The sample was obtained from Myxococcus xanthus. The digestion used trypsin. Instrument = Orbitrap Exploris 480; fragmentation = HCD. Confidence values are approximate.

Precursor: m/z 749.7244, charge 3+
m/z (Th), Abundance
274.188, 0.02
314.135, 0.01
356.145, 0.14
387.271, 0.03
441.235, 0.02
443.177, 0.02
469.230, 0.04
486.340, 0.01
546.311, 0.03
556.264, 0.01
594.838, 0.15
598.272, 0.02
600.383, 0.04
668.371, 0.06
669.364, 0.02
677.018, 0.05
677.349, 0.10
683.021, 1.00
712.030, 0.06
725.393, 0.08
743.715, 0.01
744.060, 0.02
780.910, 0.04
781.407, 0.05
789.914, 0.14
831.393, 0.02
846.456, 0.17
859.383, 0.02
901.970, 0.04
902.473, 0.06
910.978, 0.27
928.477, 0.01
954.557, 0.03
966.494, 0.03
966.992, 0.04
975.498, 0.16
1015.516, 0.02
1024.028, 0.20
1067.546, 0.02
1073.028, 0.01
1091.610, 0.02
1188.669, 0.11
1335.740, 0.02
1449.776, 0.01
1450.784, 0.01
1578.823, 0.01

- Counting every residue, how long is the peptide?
  17 residues long.

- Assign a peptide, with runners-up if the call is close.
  {"LSPEEIENFPHK[Biotin]NVIVR": 0.90}

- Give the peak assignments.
  274.19 -> y2 | 387.27 -> y3 | 486.34 -> y4 | 600.38 -> y5 | 954.56 -> y6 | 1091.61 -> y7 | 546.31 -> y7 2+ | 1188.67 -> y8 | 594.84 -> y8 2+ | 1335.74 -> y9 | 668.37 -> y9 2+ | 1449.78 -> y10 | 725.39 -> y10 2+ | 1578.82 -> y11 | 789.91 -> y11 2+ | 846.46 -> y12 2+ | 910.98 -> y13 2+ | 975.50 -> y14 2+ | 1024.03 -> y15 2+ | 683.02 -> y15 3+ | 1067.55 -> y16 2+ | 712.03 -> y16 3+ | 556.26 -> b5 | 780.91 -> y11-H2O 2+ | 781.41 -> y11-NH3 2+ | 901.97 -> y13-H2O 2+ | 902.47 -> y13-NH3 2+ | 966.49 -> y14-H2O 2+ | 966.99 -> y14-NH3 2+ | 1015.52 -> y15-NH3 2+ | 743.72 -> precursor-H2O 3+ | 314.14 -> int. SPE | 356.15 -> int. PEE | 443.18 -> int. SPEE | 469.23 -> int. PEEI | 598.27 -> int. PEEIE | 1450.78 -> y10 M+1